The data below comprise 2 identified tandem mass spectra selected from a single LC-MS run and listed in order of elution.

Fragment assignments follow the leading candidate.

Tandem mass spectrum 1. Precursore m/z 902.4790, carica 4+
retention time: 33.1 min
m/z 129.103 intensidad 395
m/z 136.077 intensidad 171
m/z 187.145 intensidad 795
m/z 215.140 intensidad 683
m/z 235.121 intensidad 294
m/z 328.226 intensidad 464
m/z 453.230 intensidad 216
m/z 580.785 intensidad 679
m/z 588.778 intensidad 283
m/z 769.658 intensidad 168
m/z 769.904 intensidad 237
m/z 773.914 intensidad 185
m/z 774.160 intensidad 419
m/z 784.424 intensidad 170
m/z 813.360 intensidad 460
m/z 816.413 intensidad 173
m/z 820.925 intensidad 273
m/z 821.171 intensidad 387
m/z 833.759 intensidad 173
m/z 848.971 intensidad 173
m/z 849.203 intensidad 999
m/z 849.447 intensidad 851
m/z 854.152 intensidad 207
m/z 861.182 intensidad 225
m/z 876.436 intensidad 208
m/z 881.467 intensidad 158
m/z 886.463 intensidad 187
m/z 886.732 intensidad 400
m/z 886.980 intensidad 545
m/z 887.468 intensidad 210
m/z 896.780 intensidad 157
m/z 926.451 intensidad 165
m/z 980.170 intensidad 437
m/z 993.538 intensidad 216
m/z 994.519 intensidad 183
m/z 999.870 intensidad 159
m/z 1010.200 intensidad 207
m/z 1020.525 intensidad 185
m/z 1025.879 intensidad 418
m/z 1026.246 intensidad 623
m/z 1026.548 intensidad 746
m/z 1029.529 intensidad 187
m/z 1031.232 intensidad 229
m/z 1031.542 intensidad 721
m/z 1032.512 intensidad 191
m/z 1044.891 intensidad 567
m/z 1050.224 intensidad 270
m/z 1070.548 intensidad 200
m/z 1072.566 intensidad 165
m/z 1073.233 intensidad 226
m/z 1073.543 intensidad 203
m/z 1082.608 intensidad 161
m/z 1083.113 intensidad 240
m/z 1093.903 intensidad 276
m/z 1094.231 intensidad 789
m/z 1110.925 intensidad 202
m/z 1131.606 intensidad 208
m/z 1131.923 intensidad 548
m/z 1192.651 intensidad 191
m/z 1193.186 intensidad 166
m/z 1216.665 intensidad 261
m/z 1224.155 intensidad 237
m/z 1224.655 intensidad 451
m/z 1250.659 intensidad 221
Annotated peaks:
- 453.230: y3+ +MFR
- 813.360: y7+
- 926.451: y8+ +I
- 580.785: y10++ +PH
- 1070.548: y18++
- 993.538: y28+++
- 1025.879: y29+++ +P
- 1044.891: y30+++ +G
- 1093.903: y31+++ +M[Oxidation]
- 1131.606: y32+++ +L
- 215.140: b2+ +TI
- 328.226: b3+ +L
- 1224.155: b24++
- 187.145: a2+
- 1094.231: y31+++ 13C
- 1224.655: b24++ 13C
Top candidate: TILM[Oxidation]GPPGAGKGTQAAVLVDRFHIPHISTGDMFR
ID confidence: high

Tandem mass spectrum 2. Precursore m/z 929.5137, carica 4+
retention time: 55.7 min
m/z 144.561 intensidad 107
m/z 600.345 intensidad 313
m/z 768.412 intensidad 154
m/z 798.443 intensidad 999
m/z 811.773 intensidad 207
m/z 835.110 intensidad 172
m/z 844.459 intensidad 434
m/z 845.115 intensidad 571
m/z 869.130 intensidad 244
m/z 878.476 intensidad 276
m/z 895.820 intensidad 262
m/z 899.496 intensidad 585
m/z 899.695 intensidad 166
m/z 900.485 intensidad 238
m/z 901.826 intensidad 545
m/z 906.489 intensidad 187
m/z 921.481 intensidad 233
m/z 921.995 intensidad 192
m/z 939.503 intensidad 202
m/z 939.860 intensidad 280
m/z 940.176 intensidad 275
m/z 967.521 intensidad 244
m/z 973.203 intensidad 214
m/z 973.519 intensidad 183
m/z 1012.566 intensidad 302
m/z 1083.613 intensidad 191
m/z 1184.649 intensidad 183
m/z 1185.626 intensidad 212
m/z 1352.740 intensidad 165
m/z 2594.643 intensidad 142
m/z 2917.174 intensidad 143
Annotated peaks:
- 600.345: y6+
- 798.443: y8+ +PT
- 899.496: y9+ +T
- 1012.566: y10+ +I
- 1083.613: y11+ +A
- 1184.649: y12+ +T
- 921.481: b15++
- 768.412: b19+++
- 844.459: b21+++ +EV
- 901.826: b23+++ +TA
- 939.503: b24+++ +I
- 973.203: b25+++ +T
- 900.485: y17-NH3++
Top candidate: VDFLKVMERLQNRPDGKYIEVTAITPTPLGEGK
ID confidence: high

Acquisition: The sample was sourced from Acididesulfobacillus acetoxydans. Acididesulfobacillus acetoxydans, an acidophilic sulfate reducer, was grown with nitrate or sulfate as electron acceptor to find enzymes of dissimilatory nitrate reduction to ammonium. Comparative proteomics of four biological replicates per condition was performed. Experimental condition: strain: DSM 29876; material: cells; medium: anoxic basal medium with glycerol and yeast extract; time: mid-exponential phase; treatment: sulfate as electron acceptor (20 mM sulfate). Proteins were cut into peptides with trypsin. Fragmentation: HCD; instrument: Orbitrap Exploris 480.